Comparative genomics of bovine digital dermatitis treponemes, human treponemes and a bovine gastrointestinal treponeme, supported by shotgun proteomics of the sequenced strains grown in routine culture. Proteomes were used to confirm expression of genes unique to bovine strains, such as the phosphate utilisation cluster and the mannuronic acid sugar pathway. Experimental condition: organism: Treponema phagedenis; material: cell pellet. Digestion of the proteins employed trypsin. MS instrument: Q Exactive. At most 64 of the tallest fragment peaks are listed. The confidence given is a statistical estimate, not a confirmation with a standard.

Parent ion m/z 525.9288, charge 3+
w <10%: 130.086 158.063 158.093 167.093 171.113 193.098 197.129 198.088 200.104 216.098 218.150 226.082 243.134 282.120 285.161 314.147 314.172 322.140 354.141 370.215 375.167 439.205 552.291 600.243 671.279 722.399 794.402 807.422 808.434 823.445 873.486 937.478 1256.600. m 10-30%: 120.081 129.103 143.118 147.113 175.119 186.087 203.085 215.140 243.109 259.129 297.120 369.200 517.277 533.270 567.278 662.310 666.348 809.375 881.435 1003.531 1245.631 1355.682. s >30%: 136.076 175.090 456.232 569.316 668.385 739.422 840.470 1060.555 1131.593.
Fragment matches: 136.076 immonium Y, 143.118 int AV-28, 158.093 y1-17, 171.113 int AV, 175.090 a2, 175.119 y1, 186.087 int NA, 200.104 int AQ, 203.085 b2, 243.109 int QN, 282.120 int SH(cam), 285.161 y4(2+), 314.147 int AQN, 322.140 int GYT, 369.200 y2, 370.215 y6(2+), 439.205 y3-17, 456.232 y3, 552.291 y4-17, 569.316 y4, 668.385 y5, 722.399 y6-17, 739.422 y6, 823.445 y7-17, 840.470 y7, 1003.531 y8, 1060.555 y9, 1131.593 y10, 1245.631 y11, 1355.682 y12-18
Sequence: MAQNAGYTAVISH(cam)R (prob. 90%)
PTMs: carbamidomethylation on H13; Elemental formula: C66H106N22O21S; Share of listed intensity explained: 68%; Bonds covered: 12 of 13; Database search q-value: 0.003